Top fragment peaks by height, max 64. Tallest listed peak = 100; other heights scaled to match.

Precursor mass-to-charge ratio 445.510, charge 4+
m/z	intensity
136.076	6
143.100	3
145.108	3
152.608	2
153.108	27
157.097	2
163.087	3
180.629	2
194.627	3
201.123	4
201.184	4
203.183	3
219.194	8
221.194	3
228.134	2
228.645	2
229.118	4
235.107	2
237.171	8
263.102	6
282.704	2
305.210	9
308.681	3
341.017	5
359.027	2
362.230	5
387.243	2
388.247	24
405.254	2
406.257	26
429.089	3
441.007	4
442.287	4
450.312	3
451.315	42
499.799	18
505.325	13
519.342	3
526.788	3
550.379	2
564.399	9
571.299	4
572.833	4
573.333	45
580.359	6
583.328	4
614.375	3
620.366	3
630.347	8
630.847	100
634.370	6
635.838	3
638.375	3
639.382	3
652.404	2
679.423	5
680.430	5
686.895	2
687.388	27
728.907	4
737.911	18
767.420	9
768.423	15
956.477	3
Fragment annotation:
| m/z | ion |
|---|---|
| 451.315 | y1+ +K(itraq8) |
| 614.375 | y2+ +Y |
| 442.287 | y4++ +RI |
| 499.799 | y5++ +D |
| 573.333 | y6++ +F |
| 630.847 | y7++ +D |
| 687.388 | y8++ +L |
| 406.257 | b1+ +(itraq8)-T |
| 519.342 | b2+ +L |
| 634.370 | b3+ +D |
| 526.788 | b6++ +FDR |
| 583.328 | b7++ +I |
| 441.007 | precursor-H2O++++ |
| 201.123 | int LD-CO |
| 229.118 | int LD |
| 235.107 | int DF-CO |
| 263.102 | int DF |
| 136.076 | Imm-Y |
| 305.210 | whole tag |
First choice: (itraq8)-TLDFDRIYK(itraq8)
Match probability: 0.99
Modified residues: an iTRAQ 8-plex tag on the N-terminus and an iTRAQ 8-plex tag on K9
Formula: C68[13C]14H131N19[15N]2O22
Explained intensity: 56%
Backbone bonds with an ion: 8 of 8
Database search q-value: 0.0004
Protein match: UDP-glucose 6-dehydrogenase (PTTT1_LOCUS43523, A0A8J9SGH1)
Protein positions: 395-403
Taxon: Phaeodactylum tricornutum
Observed mass: 1778.011 Da
Stretches of unproven order: none

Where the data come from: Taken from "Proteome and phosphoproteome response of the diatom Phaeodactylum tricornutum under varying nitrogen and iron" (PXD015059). Species sampled: Phaeodactylum tricornutum. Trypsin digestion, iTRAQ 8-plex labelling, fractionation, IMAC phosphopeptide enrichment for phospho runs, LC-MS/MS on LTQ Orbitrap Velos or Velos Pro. Recorded for this sample: material: cells. enzyme=trypsin. Instrument for these spectra: LTQ Orbitrap Velos.